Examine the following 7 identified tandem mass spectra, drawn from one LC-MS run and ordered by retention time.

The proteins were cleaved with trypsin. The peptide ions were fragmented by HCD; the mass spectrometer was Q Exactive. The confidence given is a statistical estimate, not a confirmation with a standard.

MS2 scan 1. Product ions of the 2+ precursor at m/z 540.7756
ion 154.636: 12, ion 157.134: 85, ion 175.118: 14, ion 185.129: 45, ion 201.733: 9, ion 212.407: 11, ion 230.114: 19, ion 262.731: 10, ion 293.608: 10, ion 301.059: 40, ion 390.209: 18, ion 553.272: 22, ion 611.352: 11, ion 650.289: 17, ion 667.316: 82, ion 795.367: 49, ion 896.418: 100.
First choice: AITQNYGTGR
Certainty: near certain, 99%
Next best: none close
Fragment annotation: a2+ = 157.13, y1+ = 175.12, b2+ = 185.13, TQ internal = 230.11, y4+ = 390.21, y5+ = 553.27, y6-NH3+ = 650.29, y6+ = 667.32, y7+ = 795.37, y8+ = 896.42

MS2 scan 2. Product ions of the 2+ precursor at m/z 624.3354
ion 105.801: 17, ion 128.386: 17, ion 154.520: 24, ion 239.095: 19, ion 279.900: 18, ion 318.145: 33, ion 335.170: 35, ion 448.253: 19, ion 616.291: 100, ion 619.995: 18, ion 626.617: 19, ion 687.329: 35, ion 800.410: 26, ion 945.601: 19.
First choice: SAAGELSALFGPK
Certainty: very likely, 90%
Next best: none close
Fragment annotation: y4+ = 448.25, b7+ = 616.29, b8+ = 687.33, b9+ = 800.41

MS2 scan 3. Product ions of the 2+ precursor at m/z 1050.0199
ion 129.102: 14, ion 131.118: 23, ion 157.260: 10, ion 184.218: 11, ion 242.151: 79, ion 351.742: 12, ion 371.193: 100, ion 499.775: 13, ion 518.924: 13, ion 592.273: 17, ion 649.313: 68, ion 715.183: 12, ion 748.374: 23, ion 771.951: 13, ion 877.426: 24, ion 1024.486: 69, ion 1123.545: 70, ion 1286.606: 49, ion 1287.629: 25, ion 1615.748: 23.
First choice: LQELSNQYVFEVSNEATK
Certainty: near certain, 99%
Next best: none close
Fragment annotation: y1-H2O+ = 129.10, b2+ = 242.15, b3+ = 371.19, y6+ = 649.31, y7+ = 748.37, y8+ = 877.43, y9+ = 1024.49, y10+ = 1123.55, y11+ = 1286.61, y14+ = 1615.75

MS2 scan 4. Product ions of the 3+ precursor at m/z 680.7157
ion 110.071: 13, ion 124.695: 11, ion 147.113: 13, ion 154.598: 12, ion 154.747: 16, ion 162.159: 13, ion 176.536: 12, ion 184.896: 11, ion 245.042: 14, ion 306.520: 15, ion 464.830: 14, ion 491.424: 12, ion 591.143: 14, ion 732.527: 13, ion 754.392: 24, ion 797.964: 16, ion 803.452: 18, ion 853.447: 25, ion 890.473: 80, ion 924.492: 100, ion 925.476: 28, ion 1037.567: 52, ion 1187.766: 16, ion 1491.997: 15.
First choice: SNLRPDAVAILSEATEILK
Certainty: very likely, 90%
Next best: none close
Fragment annotation: y1+ = 147.11, b7+ = 754.39, y7+ = 803.45, b8+ = 853.45, y8+ = 890.47, b9+ = 924.49, b10+ = 1037.57

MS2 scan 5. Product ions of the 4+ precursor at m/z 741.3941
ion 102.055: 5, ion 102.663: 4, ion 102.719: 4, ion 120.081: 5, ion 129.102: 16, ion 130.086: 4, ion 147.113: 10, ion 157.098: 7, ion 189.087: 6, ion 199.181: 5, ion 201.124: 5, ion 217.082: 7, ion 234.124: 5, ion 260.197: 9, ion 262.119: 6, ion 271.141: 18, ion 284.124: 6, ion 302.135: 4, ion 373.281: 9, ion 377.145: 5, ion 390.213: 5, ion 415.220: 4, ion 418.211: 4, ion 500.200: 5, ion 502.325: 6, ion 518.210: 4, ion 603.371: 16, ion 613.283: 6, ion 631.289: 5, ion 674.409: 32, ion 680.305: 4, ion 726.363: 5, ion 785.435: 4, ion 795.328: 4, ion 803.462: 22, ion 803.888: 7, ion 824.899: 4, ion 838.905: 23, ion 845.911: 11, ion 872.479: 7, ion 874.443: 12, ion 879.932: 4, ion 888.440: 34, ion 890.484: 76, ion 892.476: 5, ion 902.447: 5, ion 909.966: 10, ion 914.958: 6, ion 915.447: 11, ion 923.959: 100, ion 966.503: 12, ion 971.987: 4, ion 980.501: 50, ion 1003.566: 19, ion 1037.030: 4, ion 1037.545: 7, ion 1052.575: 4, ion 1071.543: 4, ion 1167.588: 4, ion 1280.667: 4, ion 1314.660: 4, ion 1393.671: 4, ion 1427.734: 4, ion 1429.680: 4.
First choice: GVNFDFDKSNLRPDAVAILSEATEILK
Certainty: near certain, 99%
Next best: none close
Fragment annotation: imm(E) = 102.06, imm(F) = 120.08, a2+ = 129.10, y1-NH3+ = 130.09, y1+ = 147.11, b2+ = 157.10, SE-CO internal = 189.09, LS internal = 201.12, SE internal = 217.08, NF-CO internal = 234.12, y2+ = 260.20, NF internal = 262.12, b3+ = 271.14, PDA internal = 284.12, EAT internal = 302.14, y3+ = 373.28, NFD internal = 377.15, a4+ = 390.21, ATEI internal = 415.22, b4+ = 418.21, y4+ = 502.33, y5+ = 603.37, y6+ = 674.41, b6+ = 680.31, y15++ = 785.44, b7+ = 795.33, b15++ = 838.91, y8-H2O+ = 872.48, b16-NH3++ = 879.93, b16++ = 888.44, y8+ = 890.48, b17-H2O++ = 914.96, b17-NH3++ = 915.45, b17++ = 923.96, b18-NH3++ = 971.99, b18++ = 980.50, y9+ = 1003.57, b20-H2O++ = 1071.54

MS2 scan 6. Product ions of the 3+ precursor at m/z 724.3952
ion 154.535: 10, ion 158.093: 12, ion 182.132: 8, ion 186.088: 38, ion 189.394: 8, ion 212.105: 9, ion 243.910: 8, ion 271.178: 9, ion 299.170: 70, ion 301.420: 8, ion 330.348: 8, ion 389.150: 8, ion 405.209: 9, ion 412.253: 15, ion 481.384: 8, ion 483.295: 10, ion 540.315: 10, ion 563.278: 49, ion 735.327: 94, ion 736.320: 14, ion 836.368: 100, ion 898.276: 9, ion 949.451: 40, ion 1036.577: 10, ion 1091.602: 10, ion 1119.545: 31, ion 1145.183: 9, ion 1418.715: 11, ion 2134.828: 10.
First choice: NALIGTAIGVAAGLLTGDSATER
Certainty: very likely, 90%
Next best: none close
Fragment annotation: a2+ = 158.09, b2+ = 186.09, a3+ = 271.18, b3+ = 299.17, y3+ = 405.21, b4+ = 412.25, y5+ = 563.28, y7+ = 735.33, y8+ = 836.37, y9+ = 949.45, b13-H2O+ = 1091.60, y11+ = 1119.55

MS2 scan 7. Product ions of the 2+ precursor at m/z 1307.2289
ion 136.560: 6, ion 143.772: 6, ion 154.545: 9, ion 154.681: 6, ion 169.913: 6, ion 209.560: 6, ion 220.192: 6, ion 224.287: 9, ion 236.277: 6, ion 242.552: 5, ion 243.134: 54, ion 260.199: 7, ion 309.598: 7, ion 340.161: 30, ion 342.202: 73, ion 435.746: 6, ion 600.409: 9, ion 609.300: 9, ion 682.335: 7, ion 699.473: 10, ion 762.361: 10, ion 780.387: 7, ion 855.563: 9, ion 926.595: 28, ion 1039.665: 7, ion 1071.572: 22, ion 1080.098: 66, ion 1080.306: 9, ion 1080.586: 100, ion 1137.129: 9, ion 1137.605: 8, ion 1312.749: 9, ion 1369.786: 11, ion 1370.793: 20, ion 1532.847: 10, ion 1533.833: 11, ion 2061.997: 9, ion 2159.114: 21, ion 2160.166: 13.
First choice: IEVLPGGQSSLYGSDAIAGVVNIILK
Certainty: very likely, 90%
Next best: none close
Fragment annotation: b2+ = 243.13, y2+ = 260.20, PGGQ internal = 340.16, b3+ = 342.20, y5+ = 600.41, y6+ = 699.47, y8+ = 855.56, y9+ = 926.60, y22-NH3++ = 1071.57, y22++ = 1080.10, y14+ = 1369.79, y15+ = 1532.85